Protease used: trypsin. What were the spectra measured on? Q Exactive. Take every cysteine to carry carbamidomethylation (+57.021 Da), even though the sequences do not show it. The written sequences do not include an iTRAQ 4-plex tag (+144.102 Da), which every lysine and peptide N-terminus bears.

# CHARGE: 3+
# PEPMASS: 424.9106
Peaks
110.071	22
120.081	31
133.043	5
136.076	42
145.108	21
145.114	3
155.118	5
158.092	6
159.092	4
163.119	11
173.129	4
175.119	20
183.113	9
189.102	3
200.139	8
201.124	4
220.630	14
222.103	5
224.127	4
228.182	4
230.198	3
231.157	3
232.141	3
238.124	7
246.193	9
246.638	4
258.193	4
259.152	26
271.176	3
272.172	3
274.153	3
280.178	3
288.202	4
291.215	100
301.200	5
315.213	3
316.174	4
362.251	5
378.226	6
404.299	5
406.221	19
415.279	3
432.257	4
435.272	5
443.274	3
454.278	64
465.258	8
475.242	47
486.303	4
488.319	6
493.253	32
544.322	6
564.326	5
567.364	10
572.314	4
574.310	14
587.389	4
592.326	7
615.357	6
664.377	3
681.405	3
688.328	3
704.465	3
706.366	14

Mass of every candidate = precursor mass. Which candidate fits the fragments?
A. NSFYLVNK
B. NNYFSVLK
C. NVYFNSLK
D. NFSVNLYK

It is D, NFSVNLYK. Matched b and y ions stand at 3 for A, 3 for B, 3 for C and 9 for D.

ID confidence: high
Explained peaks: 120.081: imm F | 136.076: imm Y | 145.108: whole tag | 231.157: a1+ | 259.152: b1+ | 291.215: y1+ | 378.226: a2+ | 406.221: b2+ | 454.278: y2+ | 465.258: a3+ | 475.242: b3-H2O+ | 493.253: b3+ | 564.326: a4+ | 567.364: y3+ | 574.310: b4-H2O+ | 592.326: b4+ | 664.377: y4-NH3+ | 681.405: y4+ | 706.366: b5+